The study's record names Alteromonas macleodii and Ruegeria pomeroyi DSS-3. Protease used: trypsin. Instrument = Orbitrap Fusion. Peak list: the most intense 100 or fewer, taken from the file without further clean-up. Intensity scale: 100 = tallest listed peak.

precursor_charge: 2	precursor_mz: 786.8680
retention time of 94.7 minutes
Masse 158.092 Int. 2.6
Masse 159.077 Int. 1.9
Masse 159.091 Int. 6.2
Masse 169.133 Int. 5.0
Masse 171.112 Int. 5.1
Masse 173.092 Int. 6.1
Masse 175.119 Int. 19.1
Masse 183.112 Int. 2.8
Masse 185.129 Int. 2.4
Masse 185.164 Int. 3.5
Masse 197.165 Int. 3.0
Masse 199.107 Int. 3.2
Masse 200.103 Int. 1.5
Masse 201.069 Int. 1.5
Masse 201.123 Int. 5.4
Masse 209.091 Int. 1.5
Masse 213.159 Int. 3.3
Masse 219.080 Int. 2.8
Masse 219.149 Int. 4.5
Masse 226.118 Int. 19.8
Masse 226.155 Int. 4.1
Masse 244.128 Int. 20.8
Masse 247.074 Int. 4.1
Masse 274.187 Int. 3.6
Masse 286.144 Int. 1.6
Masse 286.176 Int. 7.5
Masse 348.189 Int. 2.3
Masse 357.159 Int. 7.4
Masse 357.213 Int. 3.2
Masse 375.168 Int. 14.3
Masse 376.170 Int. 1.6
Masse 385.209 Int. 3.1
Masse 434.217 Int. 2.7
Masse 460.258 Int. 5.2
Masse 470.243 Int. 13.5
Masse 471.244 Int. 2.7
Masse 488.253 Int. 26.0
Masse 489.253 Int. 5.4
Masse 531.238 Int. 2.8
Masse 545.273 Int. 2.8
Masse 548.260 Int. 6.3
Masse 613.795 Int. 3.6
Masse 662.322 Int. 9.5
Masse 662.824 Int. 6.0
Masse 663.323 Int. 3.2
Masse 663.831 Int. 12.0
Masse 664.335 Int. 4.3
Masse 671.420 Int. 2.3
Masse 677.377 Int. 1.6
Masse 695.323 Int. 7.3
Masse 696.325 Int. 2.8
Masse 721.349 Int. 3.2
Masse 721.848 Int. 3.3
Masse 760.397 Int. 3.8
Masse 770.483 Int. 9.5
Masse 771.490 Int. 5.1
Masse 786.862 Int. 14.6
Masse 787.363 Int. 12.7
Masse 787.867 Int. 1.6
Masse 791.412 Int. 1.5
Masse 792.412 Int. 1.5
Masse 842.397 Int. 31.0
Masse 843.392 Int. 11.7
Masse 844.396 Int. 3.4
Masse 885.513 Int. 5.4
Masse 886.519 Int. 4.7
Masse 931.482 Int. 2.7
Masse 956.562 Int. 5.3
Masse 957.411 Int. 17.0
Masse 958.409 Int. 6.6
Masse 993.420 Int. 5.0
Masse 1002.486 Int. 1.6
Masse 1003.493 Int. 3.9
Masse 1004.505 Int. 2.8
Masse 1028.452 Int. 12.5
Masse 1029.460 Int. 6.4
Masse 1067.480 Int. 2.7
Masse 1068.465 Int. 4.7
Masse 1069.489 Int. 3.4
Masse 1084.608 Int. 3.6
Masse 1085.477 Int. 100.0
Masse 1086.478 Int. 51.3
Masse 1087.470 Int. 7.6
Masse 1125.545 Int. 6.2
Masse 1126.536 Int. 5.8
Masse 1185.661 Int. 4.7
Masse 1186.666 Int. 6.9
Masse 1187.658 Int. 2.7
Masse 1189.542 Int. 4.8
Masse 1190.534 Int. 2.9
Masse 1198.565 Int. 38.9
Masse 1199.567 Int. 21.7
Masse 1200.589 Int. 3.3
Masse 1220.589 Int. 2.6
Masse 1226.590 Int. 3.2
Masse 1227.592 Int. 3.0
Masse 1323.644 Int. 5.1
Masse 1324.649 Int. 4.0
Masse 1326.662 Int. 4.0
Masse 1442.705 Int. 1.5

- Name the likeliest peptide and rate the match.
  - MDKIGADFFNC(cam)VR (prob. 0.99)

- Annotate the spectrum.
  y9 (1085.48), y9 iso1 (1086.48), y10 (1198.57), y6 (842.40), b4 (488.25), y10 iso1 (1199.57), int DK (244.13), y1 (175.12), y7 (957.41), prec++ (786.86), b3 (375.17), b4-H2O (470.24), prec++ iso1 (787.36), y8 (1028.45), y11++ (663.83), b3-H2O (357.16), y5 (695.32), y7 iso1 (958.41), y8 iso1 (1029.46), y4 (548.26), b4 iso1 (489.25), a4 (460.26), int IG (171.11), y9-NH3 (1068.47), y11++ iso1 (664.34), b2 (247.07), y11 (1326.66), y2 (274.19), y12++ iso1 (721.85), int DKI (357.21), y12++ (721.35), a2 (219.08), y4-NH3 (531.24), b5 (545.27), y5 iso1 (696.33), y3 (434.22), b4-H2O iso1 (471.24), y9-H2O (1067.48), y1-NH3 (158.09), b3 iso1 (376.17), prec++ iso2 (787.87)

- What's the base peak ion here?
  The peak at m/z 1085.477 comes from y9, that is, the last 9 residues (GADFFNCVR), charge 1+.

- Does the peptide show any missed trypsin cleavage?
  1 in total, after K3.

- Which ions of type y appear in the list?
  y1, y2, y3, y4, y5, y6, y7, y8, y9, y10, y11 and y12.